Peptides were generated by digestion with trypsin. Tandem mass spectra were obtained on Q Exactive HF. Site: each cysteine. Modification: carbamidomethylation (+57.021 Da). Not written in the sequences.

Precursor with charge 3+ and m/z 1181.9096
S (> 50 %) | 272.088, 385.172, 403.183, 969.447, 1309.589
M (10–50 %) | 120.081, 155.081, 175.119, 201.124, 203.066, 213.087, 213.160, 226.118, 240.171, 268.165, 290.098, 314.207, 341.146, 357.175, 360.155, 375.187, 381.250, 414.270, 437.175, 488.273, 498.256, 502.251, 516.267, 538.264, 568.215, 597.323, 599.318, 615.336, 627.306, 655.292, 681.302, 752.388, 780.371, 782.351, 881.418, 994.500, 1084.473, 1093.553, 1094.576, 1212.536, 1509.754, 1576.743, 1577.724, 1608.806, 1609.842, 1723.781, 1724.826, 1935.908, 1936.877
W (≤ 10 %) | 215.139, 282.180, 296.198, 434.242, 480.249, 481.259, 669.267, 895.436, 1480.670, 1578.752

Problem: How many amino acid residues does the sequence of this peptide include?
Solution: The peptide has 32 residues.

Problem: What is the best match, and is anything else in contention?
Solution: SDSLIVLTPSDHMLVPDFPGLPQDGCTITFDR (firm)

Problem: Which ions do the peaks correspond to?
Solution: y11 (1309.589), y8 (969.447), b4-H2O (385.172), b4 (403.183), b3-H2O (272.088), internal-PSDHML (681.302), b3 (290.098), y14-NH3^2 (780.371), y1 (175.119), internal-PD (213.087), b5 (516.267), y4 (538.264), internal-PG (155.081), internal-PSDHM (568.215), y9 (1084.473), internal-PGL (268.165), y14 (1576.743), y6 (752.388), y17 (1935.908), b6 (615.336), internal-PDF (360.155), b2 (203.066), internal-PQ (226.118), a5 (488.273), a4 (375.187), internal-SL (201.124), b5-H2O (498.256), internal-PQD (341.146), internal-SLI (314.207), internal-PSDH (437.175), F immonium (120.081), y11^2 (655.292), internal-IV (213.160), b6-H2O (597.323), b14 (1509.754), y10 (1212.536), internal-LT (215.139), internal-HMLV (481.259), internal-SLI-H2O (296.198)

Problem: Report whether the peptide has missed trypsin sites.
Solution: No missed sites.